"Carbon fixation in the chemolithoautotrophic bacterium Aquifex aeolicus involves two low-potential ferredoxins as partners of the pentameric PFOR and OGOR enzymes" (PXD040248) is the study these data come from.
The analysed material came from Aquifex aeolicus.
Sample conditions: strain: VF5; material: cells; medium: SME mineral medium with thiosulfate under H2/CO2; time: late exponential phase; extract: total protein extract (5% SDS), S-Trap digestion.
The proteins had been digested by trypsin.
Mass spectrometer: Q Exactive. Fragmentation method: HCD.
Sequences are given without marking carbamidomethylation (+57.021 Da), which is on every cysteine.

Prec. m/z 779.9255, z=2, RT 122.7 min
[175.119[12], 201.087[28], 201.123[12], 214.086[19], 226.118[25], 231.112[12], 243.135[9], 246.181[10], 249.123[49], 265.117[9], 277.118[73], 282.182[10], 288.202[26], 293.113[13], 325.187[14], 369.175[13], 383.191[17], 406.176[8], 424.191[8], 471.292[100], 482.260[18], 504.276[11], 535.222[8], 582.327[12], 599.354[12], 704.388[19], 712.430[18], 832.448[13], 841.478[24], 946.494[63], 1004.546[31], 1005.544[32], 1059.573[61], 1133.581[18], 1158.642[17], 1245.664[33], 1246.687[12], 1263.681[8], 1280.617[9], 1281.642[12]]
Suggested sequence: AEISVINQSITDLR
Confidence: 99%
Modifications: none; Molecular formula: C66H115N19O24; Calculated mass: 1557.8362 Da; Mass error: +0.1 ppm; Intensity explained: 37%; Cleavages seen: 10 of 13; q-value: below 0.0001; Protein match: Putative prefoldin subunit alpha (aq_759, O66961); Organism: Aquifex aeolicus; Order taken from the database: A1-E2, S9-I10, T11-D12
Peak annotations:
- 175.119: y1
- 288.202: y2
- 504.276: y4
- 704.388: y6
- 832.448: y7
- 946.494: y8
- 1059.573: y9
- 1158.642: y10
- 1245.664: y11
- 201.087: b2
- 599.354: y5-H2O
- 383.191: b4-H2O
- 482.260: b5-H2O